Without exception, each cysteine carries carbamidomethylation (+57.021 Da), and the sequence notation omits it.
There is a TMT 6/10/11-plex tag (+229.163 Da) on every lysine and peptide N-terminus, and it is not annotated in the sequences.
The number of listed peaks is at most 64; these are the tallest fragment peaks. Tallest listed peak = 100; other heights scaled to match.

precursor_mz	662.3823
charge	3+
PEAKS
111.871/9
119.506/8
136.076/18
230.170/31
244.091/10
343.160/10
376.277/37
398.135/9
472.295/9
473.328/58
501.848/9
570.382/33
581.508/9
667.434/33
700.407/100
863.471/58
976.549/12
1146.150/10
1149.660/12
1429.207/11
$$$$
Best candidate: ELLDYIVNEPPPK 0.99
Mods: only the fixed ones
Chemical formula: C87[13C]8H151N17[15N]2O26
Monoisotopic mass: 1984.1287 Da
Mass error: -1.8 ppm
Cleavages seen: 8 of 12
Termini: one end was not made by the enzyme
Peak identities:
ion	m/z
b4	700.41
y2	473.33
b5	863.47
y1	376.28
y3	570.38
y4	667.43
cleaved tag	230.17
Imm-Y	136.08
b6	976.55
internal NE	244.09
internal VNE	343.16
b2	472.30

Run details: Source species: Homo sapiens. Recorded for this sample: material: lysate mix of HEK293, K-562, HepG2 cells and placenta; method: kinobeads pull-down, TMT labelled. Digested with trypsin.